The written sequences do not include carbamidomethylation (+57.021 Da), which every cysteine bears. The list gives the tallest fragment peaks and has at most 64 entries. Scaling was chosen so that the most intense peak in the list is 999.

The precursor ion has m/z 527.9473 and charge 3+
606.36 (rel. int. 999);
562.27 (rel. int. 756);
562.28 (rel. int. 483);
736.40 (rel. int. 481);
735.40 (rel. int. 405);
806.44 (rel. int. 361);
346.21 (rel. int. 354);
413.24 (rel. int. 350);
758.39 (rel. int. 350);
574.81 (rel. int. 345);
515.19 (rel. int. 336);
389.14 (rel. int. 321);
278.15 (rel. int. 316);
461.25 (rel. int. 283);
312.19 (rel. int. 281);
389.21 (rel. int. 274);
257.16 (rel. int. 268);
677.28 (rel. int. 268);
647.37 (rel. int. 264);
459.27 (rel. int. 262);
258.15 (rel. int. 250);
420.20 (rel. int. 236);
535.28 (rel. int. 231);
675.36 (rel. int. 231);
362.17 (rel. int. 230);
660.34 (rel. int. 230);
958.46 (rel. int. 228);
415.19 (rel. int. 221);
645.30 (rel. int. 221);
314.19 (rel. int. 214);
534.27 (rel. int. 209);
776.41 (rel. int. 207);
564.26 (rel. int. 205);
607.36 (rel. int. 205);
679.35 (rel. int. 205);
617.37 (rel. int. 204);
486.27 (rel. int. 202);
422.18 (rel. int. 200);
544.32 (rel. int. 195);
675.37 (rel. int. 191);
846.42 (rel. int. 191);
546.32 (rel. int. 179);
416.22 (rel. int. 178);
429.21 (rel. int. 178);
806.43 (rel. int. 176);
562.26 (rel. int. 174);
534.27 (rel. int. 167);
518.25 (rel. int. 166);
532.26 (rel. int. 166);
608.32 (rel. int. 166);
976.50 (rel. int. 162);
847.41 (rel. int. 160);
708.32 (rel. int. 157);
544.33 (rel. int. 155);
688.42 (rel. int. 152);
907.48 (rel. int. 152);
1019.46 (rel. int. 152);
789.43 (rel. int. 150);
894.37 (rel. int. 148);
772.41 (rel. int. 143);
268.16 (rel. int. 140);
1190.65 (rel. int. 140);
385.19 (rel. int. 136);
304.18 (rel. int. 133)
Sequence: PYIMGLTAEFLAQK
Estimated confidence: 90%
Monoisotopic mass: 1580.8273 Da
Mass error: -4.5 ppm
Cleavages seen: 6 of 13
Species: Candidatus Lokiarchaeum
Residues the ladder does not order: P1-G5, F10-L11, A12-K14
Annotated peaks:
606.36 (rel. int. 999) y5;
562.27 (rel. int. 756) b5;
562.28 (rel. int. 483) unassigned;
736.40 (rel. int. 481) unassigned;
735.40 (rel. int. 405) y6;
806.44 (rel. int. 361) y7;
346.21 (rel. int. 354) y3;
413.24 (rel. int. 350) unassigned;
758.39 (rel. int. 350) b7-H2O;
574.81 (rel. int. 345) unassigned;
515.19 (rel. int. 336) unassigned;
389.14 (rel. int. 321) unassigned;
278.15 (rel. int. 316) unassigned;
461.25 (rel. int. 283) unassigned;
312.19 (rel. int. 281) unassigned;
389.21 (rel. int. 274) unassigned;
257.16 (rel. int. 268) y2-H2O;
677.28 (rel. int. 268) unassigned;
647.37 (rel. int. 264) unassigned;
459.27 (rel. int. 262) unassigned;
258.15 (rel. int. 250) y2-NH3;
420.20 (rel. int. 236) unassigned;
535.28 (rel. int. 231) unassigned;
675.36 (rel. int. 231) b6;
362.17 (rel. int. 230) unassigned;
660.34 (rel. int. 230) unassigned;
958.46 (rel. int. 228) b9-H2O;
415.19 (rel. int. 221) unassigned;
645.30 (rel. int. 221) unassigned;
314.19 (rel. int. 214) unassigned;
534.27 (rel. int. 209) unassigned;
776.41 (rel. int. 207) b7;
564.26 (rel. int. 205) unassigned;
607.36 (rel. int. 205) unassigned;
679.35 (rel. int. 205) unassigned;
617.37 (rel. int. 204) unassigned;
486.27 (rel. int. 202) unassigned;
422.18 (rel. int. 200) unassigned;
544.32 (rel. int. 195) unassigned;
675.37 (rel. int. 191) unassigned;
846.42 (rel. int. 191) unassigned;
546.32 (rel. int. 179) unassigned;
416.22 (rel. int. 178) unassigned;
429.21 (rel. int. 178) unassigned;
806.43 (rel. int. 176) unassigned;
562.26 (rel. int. 174) unassigned;
534.27 (rel. int. 167) a5;
518.25 (rel. int. 166) unassigned;
532.26 (rel. int. 166) unassigned;
608.32 (rel. int. 166) unassigned;
976.50 (rel. int. 162) b9;
847.41 (rel. int. 160) unassigned;
708.32 (rel. int. 157) unassigned;
544.33 (rel. int. 155) unassigned;
688.42 (rel. int. 152) unassigned;
907.48 (rel. int. 152) y8;
1019.46 (rel. int. 152) unassigned;
789.43 (rel. int. 150) y7-NH3;
894.37 (rel. int. 148) unassigned;
772.41 (rel. int. 143) unassigned;
268.16 (rel. int. 140) unassigned;
1190.65 (rel. int. 140) y11-H2O;
385.19 (rel. int. 136) unassigned;
304.18 (rel. int. 133) unassigned

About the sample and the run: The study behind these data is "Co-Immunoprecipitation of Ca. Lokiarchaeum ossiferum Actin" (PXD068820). Taxon: Candidatus Lokiarchaeum ossiferum. Sample conditions: material: formaldehyde-crosslinked cell lysate; treatment: anti-Lokiactin antibody pull-down; extract: immunoprecipitation, on-bead digest. Digestion protease: trypsin. Spectra were acquired on timsTOF HT.